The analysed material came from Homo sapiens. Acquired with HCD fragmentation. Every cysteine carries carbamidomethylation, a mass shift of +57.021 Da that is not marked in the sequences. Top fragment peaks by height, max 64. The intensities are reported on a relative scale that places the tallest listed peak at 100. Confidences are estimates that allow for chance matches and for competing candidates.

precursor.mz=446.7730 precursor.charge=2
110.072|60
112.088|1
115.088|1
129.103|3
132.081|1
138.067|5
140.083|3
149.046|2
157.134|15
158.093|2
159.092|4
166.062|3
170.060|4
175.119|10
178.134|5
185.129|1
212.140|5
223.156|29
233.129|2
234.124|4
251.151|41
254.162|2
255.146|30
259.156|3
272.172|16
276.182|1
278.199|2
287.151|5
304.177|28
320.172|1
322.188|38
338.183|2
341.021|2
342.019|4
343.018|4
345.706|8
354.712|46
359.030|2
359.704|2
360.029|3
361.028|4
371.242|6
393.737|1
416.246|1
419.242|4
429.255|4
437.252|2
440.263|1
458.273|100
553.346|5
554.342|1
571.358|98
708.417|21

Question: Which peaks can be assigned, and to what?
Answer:
110.072	imm H
112.088	imm R-NH3
157.134	a2
158.093	y1-NH3
175.119	y1
185.129	b2
223.156	internal-LH-CO
251.151	internal-LH
254.162	y2-H2O
255.146	y2-NH3
272.172	y2
304.177	b3-H2O
320.172	internal-HLS-H2O
322.188	b3
338.183	internal-HLS
345.706	y6-H2O++
354.712	y6++
371.242	y3
437.252	internal-HLSV
440.263	y4-H2O
458.273	y4
553.346	y5-H2O
571.358	y5
708.417	y6

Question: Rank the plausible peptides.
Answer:
  ALHLSVPR - very high, 99%